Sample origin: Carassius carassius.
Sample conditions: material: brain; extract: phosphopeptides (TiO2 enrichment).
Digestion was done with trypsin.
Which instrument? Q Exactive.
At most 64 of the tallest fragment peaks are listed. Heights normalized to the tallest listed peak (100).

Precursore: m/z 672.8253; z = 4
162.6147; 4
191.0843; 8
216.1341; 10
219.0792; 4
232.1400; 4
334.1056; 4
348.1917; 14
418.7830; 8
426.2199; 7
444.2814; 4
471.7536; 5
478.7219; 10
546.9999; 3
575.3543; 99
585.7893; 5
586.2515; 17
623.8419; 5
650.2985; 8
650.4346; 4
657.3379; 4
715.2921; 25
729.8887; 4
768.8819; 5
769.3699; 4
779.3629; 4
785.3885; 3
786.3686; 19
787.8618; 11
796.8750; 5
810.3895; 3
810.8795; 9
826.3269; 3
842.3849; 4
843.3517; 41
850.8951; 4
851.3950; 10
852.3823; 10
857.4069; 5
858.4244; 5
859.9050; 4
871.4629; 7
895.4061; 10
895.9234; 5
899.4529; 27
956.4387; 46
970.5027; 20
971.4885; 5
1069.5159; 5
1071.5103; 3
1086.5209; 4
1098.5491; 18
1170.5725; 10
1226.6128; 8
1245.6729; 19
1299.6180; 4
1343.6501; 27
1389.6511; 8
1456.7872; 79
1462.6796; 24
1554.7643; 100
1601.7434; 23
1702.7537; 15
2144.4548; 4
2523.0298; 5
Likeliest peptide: RKDQEELAQQYETILQEC[Carbamidomethyl]GHGR, probability 0.99
PTMs: carbamidomethylation on C18
Formula: C111H178N36O40S
Monoisotopic mass: 2687.2722 Da
Intensity explained: 43%
Measured neutral mass: 2687.272 Da
Residues whose order the peaks leave open: R1-E5, G19-H20, G21-R22
Assignments: 956.44 y8, 843.35 y7, 899.45 b7, 715.29 y6, 1462.68 y12, 1601.74 b13-18, 970.50 b8, 786.37 b6, 1098.55 b9, 586.25 y5, 478.72 y8(2+), 895.41 y15(2+), 851.40 y14-17(2+), 1170.57 y10, 1389.65 b11, 1226.61 b10, 650.30 y11(2+), 426.22 y4, 871.46 a7, 1069.52 y9, 858.42 b14-17(2+), 585.79 y10(2+), 1299.62 y11, 850.90 y14-18(2+), 232.14 y2, 859.91 y14(2+), 657.34 b5, 826.33 y7-17, 810.39 b13(2+)